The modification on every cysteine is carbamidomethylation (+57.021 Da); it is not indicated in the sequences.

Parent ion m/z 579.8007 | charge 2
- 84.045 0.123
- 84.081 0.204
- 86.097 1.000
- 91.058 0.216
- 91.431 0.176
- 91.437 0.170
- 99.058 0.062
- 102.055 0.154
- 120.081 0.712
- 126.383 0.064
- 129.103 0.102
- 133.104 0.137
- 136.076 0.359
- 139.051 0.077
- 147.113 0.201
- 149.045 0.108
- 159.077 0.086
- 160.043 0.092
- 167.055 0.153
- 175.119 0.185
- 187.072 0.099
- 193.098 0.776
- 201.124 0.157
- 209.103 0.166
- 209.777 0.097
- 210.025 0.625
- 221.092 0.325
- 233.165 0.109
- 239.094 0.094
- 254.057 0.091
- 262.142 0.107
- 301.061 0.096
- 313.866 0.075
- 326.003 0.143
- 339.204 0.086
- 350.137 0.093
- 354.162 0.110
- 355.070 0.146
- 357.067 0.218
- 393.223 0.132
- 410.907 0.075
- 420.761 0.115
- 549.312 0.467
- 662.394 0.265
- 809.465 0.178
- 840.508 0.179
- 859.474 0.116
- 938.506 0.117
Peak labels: 84.045: E-H2O immonium, 86.097: L/I immonium, 102.055: E immonium, 120.081: F immonium, 136.076: Y immonium, 175.119: y1, 193.098: a2, 221.092: b2, 350.137: b3, 393.223: y3, 549.312: y5, 662.394: y6, 809.465: y7, 938.506: y8
Call: GYEFLGVAFR [99%]
Modified residues: none
Elemental formula: C56H79N13O14
Calculated monoisotopic mass: 1157.5869 Da
Precursor error: -0.1 ppm
Explained intensity: 51%
Taxon: Mus musculus
Residues the ladder does not order: G1-Y2, G6-V7, A8-F9

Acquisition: Species of origin: Mus musculus. Conditions of this sample: strain: B16F10; material: cells; genotype: stable expression of TurboID-MFN2; extract: streptavidin pull-down of biotinylated proteins. Proteins were digested with trypsin. Instrument: Q Exactive (fragmentation by HCD).